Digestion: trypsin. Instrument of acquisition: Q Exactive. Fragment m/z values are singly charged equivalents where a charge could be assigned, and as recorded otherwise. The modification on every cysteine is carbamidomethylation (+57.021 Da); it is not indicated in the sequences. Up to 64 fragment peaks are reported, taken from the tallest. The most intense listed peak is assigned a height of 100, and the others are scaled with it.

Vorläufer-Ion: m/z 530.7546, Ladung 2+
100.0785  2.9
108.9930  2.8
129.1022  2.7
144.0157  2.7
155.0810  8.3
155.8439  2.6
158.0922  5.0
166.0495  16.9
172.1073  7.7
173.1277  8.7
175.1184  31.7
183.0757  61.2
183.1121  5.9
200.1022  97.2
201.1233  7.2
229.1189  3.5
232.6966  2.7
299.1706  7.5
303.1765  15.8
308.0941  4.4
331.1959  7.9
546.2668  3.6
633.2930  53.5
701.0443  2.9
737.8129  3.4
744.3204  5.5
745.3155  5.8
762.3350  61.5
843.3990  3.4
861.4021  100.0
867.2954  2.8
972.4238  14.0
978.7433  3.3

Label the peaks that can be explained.
y1	175.12
y4	546.27
y5	633.29
y6	762.34
y7	861.40
b2	200.10
b3	299.17
y1-NH3	158.09
y6-H2O	744.32
y6-NH3	745.32
y7-H2O	843.40
b2-NH3	183.08
a2	172.11
VE-CO internal	201.12
VE internal	229.12

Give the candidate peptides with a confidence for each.
AQVESNQER, 0.98